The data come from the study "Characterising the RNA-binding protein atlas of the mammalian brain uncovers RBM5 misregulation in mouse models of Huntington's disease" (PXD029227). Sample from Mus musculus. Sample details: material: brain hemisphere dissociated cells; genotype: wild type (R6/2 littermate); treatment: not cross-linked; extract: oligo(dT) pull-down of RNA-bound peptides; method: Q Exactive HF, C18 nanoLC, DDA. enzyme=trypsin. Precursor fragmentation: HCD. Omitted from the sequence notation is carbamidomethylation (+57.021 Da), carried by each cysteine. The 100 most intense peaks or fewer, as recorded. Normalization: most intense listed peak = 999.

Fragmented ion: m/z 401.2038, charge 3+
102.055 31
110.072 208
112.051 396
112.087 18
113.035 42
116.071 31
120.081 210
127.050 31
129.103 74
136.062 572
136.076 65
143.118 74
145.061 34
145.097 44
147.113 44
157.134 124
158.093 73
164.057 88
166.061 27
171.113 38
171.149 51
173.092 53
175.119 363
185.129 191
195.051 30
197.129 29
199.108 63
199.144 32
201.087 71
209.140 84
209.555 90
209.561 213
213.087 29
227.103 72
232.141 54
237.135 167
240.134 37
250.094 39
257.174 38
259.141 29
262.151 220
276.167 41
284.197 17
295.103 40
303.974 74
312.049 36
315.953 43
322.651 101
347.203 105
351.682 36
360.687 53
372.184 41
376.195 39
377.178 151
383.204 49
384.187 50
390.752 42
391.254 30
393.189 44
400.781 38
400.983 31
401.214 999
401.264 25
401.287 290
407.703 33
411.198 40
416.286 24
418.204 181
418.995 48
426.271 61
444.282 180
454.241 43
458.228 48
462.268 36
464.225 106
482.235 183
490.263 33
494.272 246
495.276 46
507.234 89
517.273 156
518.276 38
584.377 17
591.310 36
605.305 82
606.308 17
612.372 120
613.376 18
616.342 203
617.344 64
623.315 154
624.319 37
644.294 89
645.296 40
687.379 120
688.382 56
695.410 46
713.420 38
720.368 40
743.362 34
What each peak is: y1 = 175.119, y2 = 276.167, y3 = 347.203, y4 = 494.272, y5 = 623.315, y6 = 720.368, y6++ = 360.687, b2 = 237.135, b4 = 411.198, b5 = 482.235, y1-NH3 = 158.093, y2-NH3 = 259.141, y5-H2O = 605.305, y6-H2O++ = 351.682, b4-H2O = 393.189, b5-H2O = 464.225, a2 = 209.140, a4 = 383.204, a5 = 454.241, imm. E = 102.055, imm. H = 110.072, imm. R-NH3 = 112.087, imm. F = 120.081, y4 13C = 495.276, y5-H2O 13C = 606.308, y5 13C = 624.319
What it could be:
1) HVSSAPEFATR [99%]
PTMs: none
Precursor mass error: +0.7 ppm
Explained intensity: 27%
Bond coverage: 8 of 10
Protein: Mitochondrial nicotinamide adenine dinucleotide transporter SLC25A51 (Slc25a51, Q5HZI9)
Neutral mass: 1200.590 Da
Residues whose order the peaks leave open: H1-V2